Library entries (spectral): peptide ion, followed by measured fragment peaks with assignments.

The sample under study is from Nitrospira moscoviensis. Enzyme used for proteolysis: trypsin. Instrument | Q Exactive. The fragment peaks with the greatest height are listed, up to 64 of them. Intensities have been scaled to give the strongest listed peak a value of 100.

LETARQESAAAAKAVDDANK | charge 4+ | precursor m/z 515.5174
143.082 | 10 / 143.118 | 17 / 147.113 | 53 y1 / 155.117 | 7 / 157.134 | 12
167.082 | 48 / 171.113 | 10 / 197.128 | 7 / 200.140 | 17 / 209.092 | 7
215.085 | 14 / 215.140 | 64 a2 / 226.119 | 29 / 240.135 | 27 / 243.081 | 16
243.134 | 29 b2 / 244.130 | 11 y2-NH3 / 258.145 | 23 / 261.156 | 21 y2 / 270.181 | 10
276.156 | 19 / 286.122 | 23 / 314.117 | 100 / 323.693 | 11 / 332.194 | 15 y3
357.160 | 21 / 359.211 | 23 / 385.155 | 59 / 394.730 | 22 / 404.252 | 37
447.220 | 11 y4 / 498.239 | 13 / 500.273 | 10 / 533.294 | 60 / 550.344 | 8
562.248 | 14 y5 / 571.313 | 7 / 578.809 | 9 / 586.303 | 8 / 643.328 | 8
646.379 | 72 / 650.328 | 8 / 655.333 | 7 / 661.318 | 17 y6 / 685.868 | 7
715.332 | 10 y7-NH3 / 717.417 | 41 / 732.352 | 40 y7 / 744.364 | 7 / 785.478 | 7
788.453 | 29 / 815.399 | 12 / 860.450 | 12 y8 / 873.408 | 7 / 884.414 | 7
886.439 | 17 / 929.488 | 10 / 930.477 | 7 / 931.483 | 7 y9 / 944.461 | 8
957.473 | 16 / 974.503 | 8 / 1015.478 | 7 / 1086.524 | 11
Match probability: 99%